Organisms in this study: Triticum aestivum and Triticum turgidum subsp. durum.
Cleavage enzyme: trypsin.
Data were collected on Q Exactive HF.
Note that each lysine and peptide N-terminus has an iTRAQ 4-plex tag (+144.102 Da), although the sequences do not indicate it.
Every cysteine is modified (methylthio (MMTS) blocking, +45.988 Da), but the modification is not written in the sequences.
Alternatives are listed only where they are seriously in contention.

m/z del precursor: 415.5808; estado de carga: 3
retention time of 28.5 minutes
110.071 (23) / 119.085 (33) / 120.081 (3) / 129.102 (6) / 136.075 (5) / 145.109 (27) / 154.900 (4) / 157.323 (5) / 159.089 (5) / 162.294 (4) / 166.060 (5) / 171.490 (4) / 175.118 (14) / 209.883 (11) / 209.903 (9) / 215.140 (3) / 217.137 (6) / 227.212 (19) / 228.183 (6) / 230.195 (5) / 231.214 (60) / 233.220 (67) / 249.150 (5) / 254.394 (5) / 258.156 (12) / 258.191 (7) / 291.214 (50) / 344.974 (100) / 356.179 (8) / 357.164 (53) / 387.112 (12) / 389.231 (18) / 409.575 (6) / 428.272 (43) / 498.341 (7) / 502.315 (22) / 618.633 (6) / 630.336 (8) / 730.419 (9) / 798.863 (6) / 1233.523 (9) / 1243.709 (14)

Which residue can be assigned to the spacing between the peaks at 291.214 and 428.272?
The step is 137.058; histidine (H) has residue mass 137.059 and matches it.

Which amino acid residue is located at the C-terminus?
K = lysine.

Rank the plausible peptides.
IMLLDSHK - high

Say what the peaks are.
m/z 110.071: immonium H
m/z 145.109: whole tag
m/z 230.195: a1
m/z 249.150: y3-H2O(2+)
m/z 258.156: y3(2+)
m/z 258.191: b1
m/z 291.214: y1
m/z 389.231: b2
m/z 409.575: p-H2O(3+)
m/z 428.272: y2
m/z 502.315: b3
m/z 630.336: y4
m/z 730.419: b5

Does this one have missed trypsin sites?
Zero missed sites.